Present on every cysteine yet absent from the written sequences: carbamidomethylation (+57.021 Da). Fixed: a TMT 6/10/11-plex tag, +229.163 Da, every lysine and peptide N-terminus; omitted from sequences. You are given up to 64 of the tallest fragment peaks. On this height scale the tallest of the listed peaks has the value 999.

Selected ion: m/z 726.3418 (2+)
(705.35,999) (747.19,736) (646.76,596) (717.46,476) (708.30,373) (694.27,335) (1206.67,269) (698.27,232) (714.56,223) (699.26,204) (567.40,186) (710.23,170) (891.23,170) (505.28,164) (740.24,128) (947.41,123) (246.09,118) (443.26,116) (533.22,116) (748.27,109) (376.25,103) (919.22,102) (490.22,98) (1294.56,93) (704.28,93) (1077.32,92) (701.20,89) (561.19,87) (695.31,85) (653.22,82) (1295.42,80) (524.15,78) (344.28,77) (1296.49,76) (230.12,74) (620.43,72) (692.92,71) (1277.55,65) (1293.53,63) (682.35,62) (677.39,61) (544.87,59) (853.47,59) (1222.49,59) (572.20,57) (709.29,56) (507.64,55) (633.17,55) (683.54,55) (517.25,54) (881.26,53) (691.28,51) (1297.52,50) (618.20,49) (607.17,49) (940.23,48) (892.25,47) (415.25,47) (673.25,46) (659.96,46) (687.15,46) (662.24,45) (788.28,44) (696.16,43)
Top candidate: SSEGDWWEAR (almost certain, 99%)
Modifications: only the fixed ones
Formula: C61[13C]4H91N16[15N]O21
Calculated mass: 1450.6680 Da
Explained intensity: 43%
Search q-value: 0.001
Species: Homo sapiens
Neutral mass: 1450.669 Da
Stretches of unproven order: S1-E3, G4-D5
Fragment matches: 246.09 is y2; 376.25 is a2; 505.28 is a3; 533.22 is b3; 561.19 is y4; 572.20 is b4-H2O; 687.15 is b5-H2O; 705.35 is b5; 717.46 is parent-H2O²⁺; 747.19 is y5; 748.27 is y5 iso1; 891.23 is b6; 892.25 is b6 iso1; 919.22 is y7; 1077.32 is b7; 1206.67 is b8; 1277.55 is b9

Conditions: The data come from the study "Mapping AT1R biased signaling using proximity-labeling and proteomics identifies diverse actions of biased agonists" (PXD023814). Sample species: Homo sapiens. Recorded for this sample: material: cells (streptavidin-enriched proximity-labeled proteins); genotype: doxycycline-inducible AT1R-APEX overexpression; extract: biotin-streptavidin enrichment; method: TMT multiplexed labeling, Orbitrap. The protein sample was treated with trypsin for digestion. Dissociation method: CID. MS2 resolution: low (0.5 m/z tolerance).